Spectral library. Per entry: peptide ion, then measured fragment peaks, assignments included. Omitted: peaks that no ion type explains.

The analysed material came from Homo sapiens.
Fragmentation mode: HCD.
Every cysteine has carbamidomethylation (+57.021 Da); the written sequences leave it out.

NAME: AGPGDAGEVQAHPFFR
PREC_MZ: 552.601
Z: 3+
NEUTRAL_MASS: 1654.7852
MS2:
[566.309,999] = y_4
[509.917,736] = y_14³⁺
[715.844,466] = y_13²⁺
[270.109,320] = int(PGD)
[703.368,320] = y_5
[902.464,299] = y_7
[774.404,296] = y_6
[594.301,282] = y_10²⁺
[629.820,260] = y_11²⁺
[110.072,224] = H immonium
[127.087,160] = int(GP-CO)
[155.082,159] = int(GP)
[687.332,126] = y_12²⁺
[187.072,120] = int(DA)
[1001.531,115] = y_8
[175.119,112] = y_1
[501.274,107] = y_8²⁺
[327.130,93] = int(GPGD)
[527.210,86] = int(PGDAGE)
[380.155,74] = b_5-H2O
[398.165,74] = b_5
[212.103,73] = int(GPG)
[764.362,72] = y_14²⁺
[258.109,72] = int(AGE)
[528.926,70] = y_15³⁺
[865.373,70] = b_10-NH3
[228.135,66] = int(VQ)
[341.146,63] = int(PGDA)
[469.257,58] = y_3
[129.066,56] = b_2
[529.253,55] = int(HPFF)
[885.438,54] = y_7-NH3
[443.224,52] = y_7-NH3²⁺
[565.789,49] = y_9²⁺
END
Reliability: 99%

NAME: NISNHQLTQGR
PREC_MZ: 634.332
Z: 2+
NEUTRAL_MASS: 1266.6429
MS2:
[200.140,999] = a_2
[702.396,588] = y_6
[574.332,523] = y_5
[1040.526,515] = y_9
[175.119,412] = y_1
[230.115,380] = int(TQ)
[228.135,331] = b_2
[110.072,329] = H immonium
[461.244,316] = y_4
[360.198,194] = y_3
[839.450,181] = y_7
[685.366,162] = y_6-NH3
[187.145,130] = int(LT-CO)
[232.141,122] = y_2
[215.139,113] = int(LT)
END
Reliability: 99%